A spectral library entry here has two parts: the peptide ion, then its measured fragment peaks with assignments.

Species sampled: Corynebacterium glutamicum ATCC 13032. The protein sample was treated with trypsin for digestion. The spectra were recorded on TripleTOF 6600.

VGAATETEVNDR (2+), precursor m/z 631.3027
112.086 [10] R-17 immonium
129.086 [24]
155.081 [18] int. AT-18
157.097 [100] b2
173.092 [12] int. AT
175.119 [85] y1
183.115 [28]
200.103 [14] int. GAA
203.103 [20]
213.086 [31]
228.136 [86] b3
231.094 [27]
256.125 [9]
271.182 [18]
272.881 [9]
283.146 [17]
284.144 [22]
302.135 [9] int. ATE
324.122 [11]
329.156 [11]
332.154 [9]
370.140 [13]
387.166 [21] y3-17
392.839 [17]
404.188 [26] y3
425.186 [11]
443.188 [12]
469.198 [10]
486.233 [11] y4-17
503.256 [56] y4
577.741 [10]
595.733 [12]
733.344 [87] y6
844.380 [28] y7-18
862.392 [55] y7
945.439 [14] y8-18
963.442 [68] y8
1034.469 [34] y9
1144.514 [17] y11-18
1162.537 [33] y11
Match confidence: 0.99

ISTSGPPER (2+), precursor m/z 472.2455
110.084 [7]
120.081 [11]
127.089 [8]
136.065 [8]
155.097 [13]
158.092 [7] y1-17
171.084 [15]
173.128 [7] a2
175.121 [27] y1
183.093 [8]
240.113 [8]
244.882 [8]
252.120 [11]
315.116 [7]
328.916 [9]
340.856 [9]
341.183 [17]
343.181 [7]
358.832 [12]
376.852 [31]
384.186 [14] y3-17
394.181 [8]
394.815 [18]
397.845 [16]
399.844 [36]
400.817 [29]
401.213 [35] y3
417.800 [77]
418.792 [100]
481.234 [28] y4-17
498.265 [34] y4
538.264 [8] y5-17
555.286 [46] y5
642.319 [27] y6
743.366 [41] y7
794.377 [9]
812.380 [10] y8-18
830.406 [39] y8
1280.434 [15]
1356.467 [9]
Match confidence: 0.99

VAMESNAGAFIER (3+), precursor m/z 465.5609
103.055 [16]
104.053 [16] M immonium
112.089 [13]
120.082 [100] F immonium
129.101 [18]
130.086 [11]
143.115 [18] a2
157.132 [22]
158.105 [22]
171.114 [20] b2
175.118 [54] y1
185.132 [17]
195.091 [14]
228.115 [11]
233.137 [31]
244.142 [12]
261.092 [13] int. ME
269.108 [16]
285.134 [15]
286.143 [13]
287.143 [15]
313.110 [11]
354.167 [15]
357.163 [16]
393.818 [15]
397.266 [18]
400.212 [20] y3-17
414.247 [12]
417.251 [42] y3
485.273 [15]
547.290 [16] y4-17
564.318 [65] y4
576.269 [14]
579.327 [11]
636.326 [13]
652.374 [14]
692.362 [40] y6
763.402 [13] y7
837.453 [12]
929.452 [16]
Match confidence: 0.99